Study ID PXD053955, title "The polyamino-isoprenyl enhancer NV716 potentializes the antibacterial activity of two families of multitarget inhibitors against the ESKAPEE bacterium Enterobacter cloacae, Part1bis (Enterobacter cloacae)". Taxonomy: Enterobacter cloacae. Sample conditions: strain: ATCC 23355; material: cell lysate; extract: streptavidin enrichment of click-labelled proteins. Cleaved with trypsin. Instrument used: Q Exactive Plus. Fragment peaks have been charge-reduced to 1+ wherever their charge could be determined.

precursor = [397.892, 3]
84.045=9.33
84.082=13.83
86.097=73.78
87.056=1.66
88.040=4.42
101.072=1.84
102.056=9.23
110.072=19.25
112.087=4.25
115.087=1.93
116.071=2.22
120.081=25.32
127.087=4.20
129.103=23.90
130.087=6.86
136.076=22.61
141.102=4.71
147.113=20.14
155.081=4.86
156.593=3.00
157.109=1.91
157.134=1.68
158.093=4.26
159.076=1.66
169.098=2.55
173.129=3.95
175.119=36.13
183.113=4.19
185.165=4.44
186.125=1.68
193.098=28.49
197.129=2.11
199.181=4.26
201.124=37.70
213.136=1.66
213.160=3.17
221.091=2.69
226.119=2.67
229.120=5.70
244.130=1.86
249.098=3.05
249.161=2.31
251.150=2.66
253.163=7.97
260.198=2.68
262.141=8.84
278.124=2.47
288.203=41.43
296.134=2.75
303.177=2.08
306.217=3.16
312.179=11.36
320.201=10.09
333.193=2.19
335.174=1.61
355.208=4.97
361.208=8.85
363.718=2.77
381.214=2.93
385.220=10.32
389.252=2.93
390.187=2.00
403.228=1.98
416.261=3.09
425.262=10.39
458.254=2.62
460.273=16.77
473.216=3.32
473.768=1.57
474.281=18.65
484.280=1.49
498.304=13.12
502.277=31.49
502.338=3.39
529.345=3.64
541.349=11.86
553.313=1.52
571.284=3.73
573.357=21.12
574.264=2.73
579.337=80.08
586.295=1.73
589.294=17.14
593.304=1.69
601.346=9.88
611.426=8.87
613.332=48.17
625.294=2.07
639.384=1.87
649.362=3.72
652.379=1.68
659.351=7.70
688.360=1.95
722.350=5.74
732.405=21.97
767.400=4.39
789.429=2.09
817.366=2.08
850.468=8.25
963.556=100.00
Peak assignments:
86.097  immonium L/I
88.040  a1
110.072  immonium H
112.087  immonium R-NH3
127.087  PG-CO internal
155.081  PG internal
156.593  y2 2+
157.109  y1-H2O
158.093  y1-NH3
175.119  y1
201.124  a2
213.136  y3 2+
229.120  b2
251.150  LH internal
312.179  y2
385.220  IRD internal
425.262  y3
473.768  y8-NH3 2+
498.304  b4
579.337  y5
613.332  b5
767.400  b7
850.468  y7
963.556  y8
Possible identities: {"DLIRDPGLHR": 0.98}
Calculated mass: 1190.6520 Da
Intensity explained: 48%
Backbone bonds with an ion: 7 of 9